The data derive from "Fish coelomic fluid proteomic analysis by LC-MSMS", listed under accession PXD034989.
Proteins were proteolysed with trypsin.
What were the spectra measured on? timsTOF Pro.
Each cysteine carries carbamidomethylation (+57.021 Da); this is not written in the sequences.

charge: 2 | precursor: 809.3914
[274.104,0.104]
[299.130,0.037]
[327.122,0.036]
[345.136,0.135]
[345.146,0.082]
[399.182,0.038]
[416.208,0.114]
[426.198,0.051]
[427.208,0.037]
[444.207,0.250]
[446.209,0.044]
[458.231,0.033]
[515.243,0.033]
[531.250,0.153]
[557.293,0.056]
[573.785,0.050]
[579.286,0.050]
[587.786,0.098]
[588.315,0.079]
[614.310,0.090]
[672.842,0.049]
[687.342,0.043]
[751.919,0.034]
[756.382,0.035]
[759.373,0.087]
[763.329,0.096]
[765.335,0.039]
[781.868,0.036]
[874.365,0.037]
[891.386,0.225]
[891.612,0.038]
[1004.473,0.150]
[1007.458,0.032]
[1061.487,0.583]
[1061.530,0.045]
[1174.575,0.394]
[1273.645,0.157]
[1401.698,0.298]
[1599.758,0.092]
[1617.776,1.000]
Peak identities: [(763.329, "y5"), (891.386, "y6"), (1004.473, "y7"), (1061.487, "y8"), (531.250, "y8(2+)"), (1174.575, "y9"), (587.786, "y9(2+)"), (1273.645, "y10"), (672.842, "y11(2+)"), (1401.698, "y12"), (274.104, "b3"), (345.136, "b4"), (444.207, "b5"), (557.293, "b6"), (614.310, "b7"), (874.365, "y6-17"), (579.286, "y9-17(2+)"), (426.198, "b5-18"), (1617.776, "p")]
Ranked matches:
1) TDGAVIGIQCHYQR	99%
Chemical formula: C68H108N22O22S
Error: -2.9 ppm
Matched intensity: 79%
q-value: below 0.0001
Observed mass: 1616.768 Da
Order taken from the database: T1-D2, C10-R14